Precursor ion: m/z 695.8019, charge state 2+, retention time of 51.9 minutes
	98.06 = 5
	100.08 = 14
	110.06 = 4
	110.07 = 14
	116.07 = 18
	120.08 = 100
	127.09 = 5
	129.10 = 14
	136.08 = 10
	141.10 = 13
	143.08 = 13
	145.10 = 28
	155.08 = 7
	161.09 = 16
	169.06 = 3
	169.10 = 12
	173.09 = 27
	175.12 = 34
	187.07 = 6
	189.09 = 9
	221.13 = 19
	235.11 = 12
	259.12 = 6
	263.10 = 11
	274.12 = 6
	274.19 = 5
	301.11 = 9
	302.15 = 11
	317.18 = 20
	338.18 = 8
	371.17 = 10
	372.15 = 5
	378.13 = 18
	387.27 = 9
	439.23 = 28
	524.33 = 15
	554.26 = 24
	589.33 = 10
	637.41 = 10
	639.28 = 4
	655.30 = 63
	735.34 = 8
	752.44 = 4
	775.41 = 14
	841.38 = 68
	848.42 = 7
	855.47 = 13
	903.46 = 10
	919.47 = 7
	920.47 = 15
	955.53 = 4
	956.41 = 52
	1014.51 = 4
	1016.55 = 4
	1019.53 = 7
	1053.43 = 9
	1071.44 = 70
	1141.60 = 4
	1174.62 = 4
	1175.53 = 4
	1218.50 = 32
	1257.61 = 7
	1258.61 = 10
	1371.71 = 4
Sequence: ATFDDWTDTYR
Reliability: 99%
Not ruled out: none close
PTMs: none
Formula: C62H83N15O22
Mass error: +4.0 ppm
Precursor neutral mass: 1389.589 Da
Residues whose order the peaks leave open: A1-T2
What each peak is:
120.08 → F immonium
1071.44 → y8
841.38 → y6
655.30 → y5
956.41 → y7
175.12 → y1
1218.50 → y9
145.10 → a2
439.23 → y3
173.09 → b2
554.26 → y4
378.13 → int. FDD
235.11 → int. FD-CO
302.15 → b3-H2O
263.10 → int. FD
136.08 → Y immonium
1053.43 → b9
338.18 → y2
155.08 → b2-H2O

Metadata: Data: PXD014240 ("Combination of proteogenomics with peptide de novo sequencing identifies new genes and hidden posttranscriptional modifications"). The specimen is from Sordaria macrospora. Recorded for this sample: strain: R19027 (wild type); genotype: wild type; genome: PRJNA391581; material: mycelium; time: 7 days; medium: BMM liquid medium; method: trypsin digestion, pH 8. The digesting enzyme was trypsin.